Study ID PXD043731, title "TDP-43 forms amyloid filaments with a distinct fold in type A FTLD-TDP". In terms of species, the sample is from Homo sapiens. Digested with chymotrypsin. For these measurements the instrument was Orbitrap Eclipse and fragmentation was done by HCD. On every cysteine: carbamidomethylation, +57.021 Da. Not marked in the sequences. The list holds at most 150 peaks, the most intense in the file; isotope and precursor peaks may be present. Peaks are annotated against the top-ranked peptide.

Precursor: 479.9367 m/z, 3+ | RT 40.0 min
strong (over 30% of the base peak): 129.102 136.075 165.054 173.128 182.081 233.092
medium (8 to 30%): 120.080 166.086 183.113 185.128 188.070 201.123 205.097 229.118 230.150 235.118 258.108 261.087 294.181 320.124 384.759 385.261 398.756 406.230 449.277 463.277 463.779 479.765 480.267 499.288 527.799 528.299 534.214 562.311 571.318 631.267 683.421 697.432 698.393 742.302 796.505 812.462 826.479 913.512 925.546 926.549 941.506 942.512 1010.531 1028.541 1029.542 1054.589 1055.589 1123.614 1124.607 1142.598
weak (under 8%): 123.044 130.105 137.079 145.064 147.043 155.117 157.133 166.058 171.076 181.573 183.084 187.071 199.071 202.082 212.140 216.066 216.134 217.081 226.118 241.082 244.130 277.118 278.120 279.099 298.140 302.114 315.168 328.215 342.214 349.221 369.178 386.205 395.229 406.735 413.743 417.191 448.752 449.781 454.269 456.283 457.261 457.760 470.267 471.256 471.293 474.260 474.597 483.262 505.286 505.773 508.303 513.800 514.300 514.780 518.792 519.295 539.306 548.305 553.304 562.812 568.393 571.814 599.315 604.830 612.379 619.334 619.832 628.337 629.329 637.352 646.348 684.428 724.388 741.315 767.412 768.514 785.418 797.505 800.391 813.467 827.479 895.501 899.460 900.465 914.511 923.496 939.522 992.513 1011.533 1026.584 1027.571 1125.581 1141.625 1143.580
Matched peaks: imm F at 120.080 | y1 at 166.086 | b2-NH3 at 183.113 | y2 at 294.181 | b3-NH3 at 298.140 | b3 at 315.168 | b4-NH3 at 369.178 | b4 at 386.205 | y3 at 395.229 | y8 2+ at 470.267 | a5 at 471.293 | precursor-NH3 3+ at 474.260 | precursor-NH3 3+ 13C at 474.597 | b5 at 499.288 | y4 at 508.303 | y10 2+ at 562.311 | y10 2+ 13C at 562.812 | y5-H2O at 619.334 | b12-NH3 2+ at 628.337 | y5 at 637.352 | y12-H2O 2+ at 646.348 | y6 at 724.388 | y8 at 939.522 | y10 at 1123.614
Candidate sequences:
1. KADAISKSELTKF, probability 0.90
PTMs: none
Chemical formula: C64H108N16O21
Bond coverage: 9 of 12
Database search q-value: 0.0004
Protein match: Septin-6 (SEPTIN6, Q14141)
Protein positions: 185-197
Taxon: Homo sapiens
Precursor neutral mass: 1436.788 Da
Residues the ladder does not order: K1-D3, S6-K7